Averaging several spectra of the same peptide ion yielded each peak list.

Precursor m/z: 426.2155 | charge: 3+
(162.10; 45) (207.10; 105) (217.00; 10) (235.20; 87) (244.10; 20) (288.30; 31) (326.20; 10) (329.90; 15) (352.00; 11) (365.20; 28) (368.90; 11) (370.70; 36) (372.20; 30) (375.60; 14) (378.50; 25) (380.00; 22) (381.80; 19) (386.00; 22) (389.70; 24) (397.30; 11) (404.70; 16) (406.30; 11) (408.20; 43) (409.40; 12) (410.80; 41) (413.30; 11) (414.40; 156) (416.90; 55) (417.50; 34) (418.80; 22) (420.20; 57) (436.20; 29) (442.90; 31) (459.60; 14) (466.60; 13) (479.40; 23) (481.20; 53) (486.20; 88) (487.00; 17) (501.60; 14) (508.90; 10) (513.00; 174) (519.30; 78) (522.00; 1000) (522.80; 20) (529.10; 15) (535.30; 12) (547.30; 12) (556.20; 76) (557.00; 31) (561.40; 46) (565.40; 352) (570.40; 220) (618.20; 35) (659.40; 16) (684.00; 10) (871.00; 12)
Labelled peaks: 372.20 (y4), 519.30 (y5), 618.20 (y6), 378.50 (y7 2+), 486.20 (y9 2+), 565.40 (y11 2+), 235.20 (b2), 513.00 (y10-H2O 2+), 370.70 (b7-H2O 2+), 207.10 (a2), 522.00 (y10 2+ or b5)
Putative IDs: {"FSATDHVFGAPK": "99%"}
Mods: none
Chemical formula: C59H85N15O17
Calculated monoisotopic mass: 1275.6248 Da
Bonds covered: 7 of 11
Protein: Uncharacterized mitochondrial carrier C1271.11 (SPBC1271.11, O94344)
Location: 161-172
Species: Schizosaccharomyces pombe
Order not shown by the fragments: T4-D5, G9-K12

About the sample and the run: The sample was sourced from Schizosaccharomyces pombe. Tandem mass spectra were obtained by CID. Fragment m/z values are accurate only to about 0.5.